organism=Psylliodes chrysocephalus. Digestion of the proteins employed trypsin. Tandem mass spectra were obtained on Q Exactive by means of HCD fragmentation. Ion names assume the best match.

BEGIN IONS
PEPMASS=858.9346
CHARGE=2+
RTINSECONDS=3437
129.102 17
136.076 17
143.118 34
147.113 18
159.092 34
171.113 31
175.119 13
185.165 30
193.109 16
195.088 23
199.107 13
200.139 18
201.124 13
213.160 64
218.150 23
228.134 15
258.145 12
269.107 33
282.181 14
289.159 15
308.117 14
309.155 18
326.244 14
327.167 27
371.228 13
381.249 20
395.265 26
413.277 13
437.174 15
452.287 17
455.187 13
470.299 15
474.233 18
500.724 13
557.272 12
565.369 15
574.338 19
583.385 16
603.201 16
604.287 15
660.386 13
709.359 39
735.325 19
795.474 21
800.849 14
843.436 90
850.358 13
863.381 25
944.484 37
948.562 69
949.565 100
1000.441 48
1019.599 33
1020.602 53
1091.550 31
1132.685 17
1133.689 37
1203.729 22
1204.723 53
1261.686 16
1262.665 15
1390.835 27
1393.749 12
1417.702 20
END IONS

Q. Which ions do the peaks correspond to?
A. y1-H2O = 129.102 | a2 = 143.118 | y1 = 147.113 | imm. W = 159.092 | b2 = 171.113 | y2-H2O = 200.139 | y2-NH3 = 201.124 | y2 = 218.150 | int(PTQ-H2O) = 309.155 | int(PTQ) = 327.167 | int(PTQF) = 474.233 | y5 = 574.338 | y13²⁺ = 709.359 | y8 = 843.436 | y9 = 944.484 | y10 = 1091.550 | y13 = 1417.702

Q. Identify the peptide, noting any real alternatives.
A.
1. GIEPTQFTPGDGWIAK (0.99)
Probable co-eluting peptide: VLISVALAPQLHIAAAK, 2+, precursor 858.03. Ions: b2 = 213.160 | b3 = 326.244 | b4 = 413.277 | b6 = 583.385 | y9 = 948.562 | y10 = 1019.599 | y11 = 1132.685